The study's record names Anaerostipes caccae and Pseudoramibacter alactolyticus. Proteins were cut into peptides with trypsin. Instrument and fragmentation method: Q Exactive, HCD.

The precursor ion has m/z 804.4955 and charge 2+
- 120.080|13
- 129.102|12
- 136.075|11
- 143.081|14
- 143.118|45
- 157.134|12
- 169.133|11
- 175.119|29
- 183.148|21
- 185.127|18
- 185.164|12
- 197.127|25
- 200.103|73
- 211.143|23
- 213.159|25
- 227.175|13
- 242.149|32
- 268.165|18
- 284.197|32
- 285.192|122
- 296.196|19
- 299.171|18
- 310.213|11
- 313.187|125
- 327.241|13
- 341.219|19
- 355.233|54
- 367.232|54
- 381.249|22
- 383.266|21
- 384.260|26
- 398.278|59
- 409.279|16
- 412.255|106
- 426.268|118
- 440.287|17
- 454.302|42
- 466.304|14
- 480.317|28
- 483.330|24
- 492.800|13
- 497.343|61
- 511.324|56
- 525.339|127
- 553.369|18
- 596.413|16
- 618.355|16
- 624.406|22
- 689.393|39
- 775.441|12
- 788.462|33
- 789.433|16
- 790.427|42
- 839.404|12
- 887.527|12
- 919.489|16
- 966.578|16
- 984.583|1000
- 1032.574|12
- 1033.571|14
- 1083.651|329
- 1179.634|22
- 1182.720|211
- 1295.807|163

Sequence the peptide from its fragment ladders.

The uncharged mass of the precursor at m/z 804.4955 (2+) is 1606.976 Da.

We read the y series from the C-terminus, starting from water plus a proton (19.018):
y1 175.119: +156.101 = R
y 618.355: +443.236 = an unread stretch
y 689.393: +71.038 = A
y 788.462: +99.069 = V
y 887.527: +99.065 = V
y 984.583: +97.056 = P
y 1083.651: +99.068 = V
y 1182.720: +99.069 = V
y 1295.807: +113.087 = L/I
Last y -> MH+ (whole peptide): 312.18 = an unread stretch

The b series goes from the N-terminus, and its starting value is a proton (1.007):
b2 143.081: +142.074 = perhaps A + A
b3 200.103: +57.022 = G
b4 313.187: +113.084 = L/I
b5 426.268: +113.081 = L/I
b6 525.339: +99.071 = V
b7 624.406: +99.067 = V

So far the sequence reads <gap 142.074>GLLVVPVVA<gap 443.236>R, with masses in place of the unread parts. Read L as L or I.

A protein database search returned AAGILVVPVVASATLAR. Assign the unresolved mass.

142.074 = AA (calculated 142.074)
443.236 = SATLA (calculated 443.238)
The peptide's calculated mass is 1606.977 Da.

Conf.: 0.99
Peak assignments: 143.081 b2 | 157.134 internal LA-CO | 169.133 internal VP-CO | 175.119 y1 | 185.127 internal LA | 185.164 internal LV-CO | 197.127 internal VP | 200.103 b3 | 213.159 internal LV | 227.175 internal IL | 242.149 internal AGI | 284.197 internal GIL | 285.192 a4 | 296.196 internal VVP | 313.187 b4 | 355.233 internal AGIL | 367.232 internal PVVA | 383.266 internal GILV | 398.278 a5 | 409.279 internal LVVP | 426.268 b5 | 492.800 y10^2+ | 497.343 a6 | 525.339 b6 | 596.413 a7 | 618.355 y6 | 624.406 b7 | 689.393 y7 | 788.462 y8 | 887.527 y9 | 966.578 y10-H2O | 984.583 y10 | 1083.651 y11 | 1182.720 y12 | 1295.807 y13